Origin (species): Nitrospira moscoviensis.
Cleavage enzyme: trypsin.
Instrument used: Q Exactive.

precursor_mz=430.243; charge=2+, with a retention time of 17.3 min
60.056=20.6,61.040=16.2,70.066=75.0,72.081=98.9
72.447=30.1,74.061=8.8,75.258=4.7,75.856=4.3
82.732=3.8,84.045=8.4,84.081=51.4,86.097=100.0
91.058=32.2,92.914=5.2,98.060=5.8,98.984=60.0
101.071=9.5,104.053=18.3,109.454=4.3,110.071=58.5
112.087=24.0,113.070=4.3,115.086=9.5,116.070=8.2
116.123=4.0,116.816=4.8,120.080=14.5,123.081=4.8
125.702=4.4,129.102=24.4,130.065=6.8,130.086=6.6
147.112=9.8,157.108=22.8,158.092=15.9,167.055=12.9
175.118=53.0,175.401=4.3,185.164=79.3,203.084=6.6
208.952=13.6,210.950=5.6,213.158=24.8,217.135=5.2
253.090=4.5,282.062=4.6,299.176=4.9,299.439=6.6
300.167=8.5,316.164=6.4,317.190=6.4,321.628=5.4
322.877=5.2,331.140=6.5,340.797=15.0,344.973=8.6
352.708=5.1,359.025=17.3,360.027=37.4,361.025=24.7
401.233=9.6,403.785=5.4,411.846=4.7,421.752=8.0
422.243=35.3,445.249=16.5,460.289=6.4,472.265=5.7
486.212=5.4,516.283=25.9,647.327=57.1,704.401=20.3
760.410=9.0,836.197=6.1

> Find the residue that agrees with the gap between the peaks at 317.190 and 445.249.
The gap comes to 128.059. The residue that fits is glutamine (Q), residue mass 128.059.

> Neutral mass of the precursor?
Using (m/z − 1.00728) × 2, the mass is 858.471 Da.

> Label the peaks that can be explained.
y1 175.118
y3 317.190
y4 445.249
y5 516.283
y6 647.327
y7 760.410
b2 213.158
y1-H2O 157.108
y1-NH3 158.092
y3-NH3 300.167
a2 185.164
MAQ internal 331.140
imm(V) 72.081
imm(Q-NH3) 84.045
imm(L/I) 86.097
imm(Q) 101.071
imm(M) 104.053
imm(R-NH3) 112.087

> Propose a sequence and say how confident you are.
VLMAQAAR (prob. 0.99)

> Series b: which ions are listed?
b2.